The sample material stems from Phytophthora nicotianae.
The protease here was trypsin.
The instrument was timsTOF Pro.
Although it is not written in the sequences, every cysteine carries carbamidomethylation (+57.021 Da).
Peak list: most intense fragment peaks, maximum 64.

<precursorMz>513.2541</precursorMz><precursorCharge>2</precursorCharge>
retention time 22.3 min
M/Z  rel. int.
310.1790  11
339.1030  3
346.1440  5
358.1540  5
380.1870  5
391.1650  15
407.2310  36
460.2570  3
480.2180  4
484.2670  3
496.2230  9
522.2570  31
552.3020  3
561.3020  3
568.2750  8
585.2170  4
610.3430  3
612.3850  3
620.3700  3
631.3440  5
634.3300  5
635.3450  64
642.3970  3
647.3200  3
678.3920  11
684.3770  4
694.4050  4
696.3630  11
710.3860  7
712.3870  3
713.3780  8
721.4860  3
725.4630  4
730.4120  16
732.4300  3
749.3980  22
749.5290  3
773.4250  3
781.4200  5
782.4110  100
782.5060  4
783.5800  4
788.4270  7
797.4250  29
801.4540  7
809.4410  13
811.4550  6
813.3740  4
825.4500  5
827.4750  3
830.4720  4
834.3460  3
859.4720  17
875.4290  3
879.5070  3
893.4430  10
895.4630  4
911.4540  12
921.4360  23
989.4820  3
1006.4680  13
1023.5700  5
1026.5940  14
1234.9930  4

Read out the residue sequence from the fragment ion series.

The neutral mass is 1024.494 Da for the 2+ precursor at m/z 513.2541.

y series, C-terminal end first, starting from the mass of water plus a proton (19.018):
y2 310.1790: +291.1612 = a gap that may be K + Y (this step gives no order)
y3 407.2310: +97.0520 = P
y4 522.2570: +115.0260 = D
y5 635.3450: +113.0880 = L/I
y6 782.4110: +147.0660 = F
y7 911.4540: +129.0430 = E
Difference between MH+ and the last y ion: 114.05 = N

Sequence with mass gaps: NEFLDP<291.1612>. Each L may be isoleucine.

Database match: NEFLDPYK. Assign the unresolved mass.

The gap of 291.1612 is YK, calculated 291.158.
Whole peptide: calculated 1024.487 Da, measured 1024.494.

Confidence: 99%
Ions assigned: 310.1790 y2 | 391.1650 b3 | 407.2310 y3 | 522.2570 y4 | 635.3450 y5 | 782.4110 y6 | 893.4430 y7-H2O | 911.4540 y7